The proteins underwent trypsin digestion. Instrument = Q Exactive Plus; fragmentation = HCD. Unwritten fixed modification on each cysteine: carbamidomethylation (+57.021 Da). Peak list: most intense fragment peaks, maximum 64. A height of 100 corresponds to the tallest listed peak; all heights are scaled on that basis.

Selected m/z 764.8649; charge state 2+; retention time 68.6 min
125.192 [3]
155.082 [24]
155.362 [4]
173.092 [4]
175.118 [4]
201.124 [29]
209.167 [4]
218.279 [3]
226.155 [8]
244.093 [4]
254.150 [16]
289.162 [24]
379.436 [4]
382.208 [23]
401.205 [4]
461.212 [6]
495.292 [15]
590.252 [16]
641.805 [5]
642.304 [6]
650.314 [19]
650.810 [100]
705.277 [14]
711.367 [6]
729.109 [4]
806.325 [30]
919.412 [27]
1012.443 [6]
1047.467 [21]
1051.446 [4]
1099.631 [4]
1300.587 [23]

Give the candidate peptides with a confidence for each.
EVPGVQLTN(deam)EGDNR - secure, 99%

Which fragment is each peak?
y12++ = 650.810; y7+ = 806.325; a2+ = 201.124; y8+ = 919.412; int. PG = 155.082; y2+ = 289.162; int. PGVQ = 382.208; y9+ = 1047.467; int. VPG = 254.150; y5+ = 590.252; int. PGVQL = 495.292; y6+ = 705.277; y4+ = 461.212; y12-NH3++ = 642.304; y12-H2O++ = 641.805; y1+ = 175.118

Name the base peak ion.
It is y12++ at m/z 650.810: the last 12 residues (PGVQLTNEGDNR), charge 2+.

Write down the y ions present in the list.
y1, y2, y4, y5, y6, y7, y8, y9 and y12.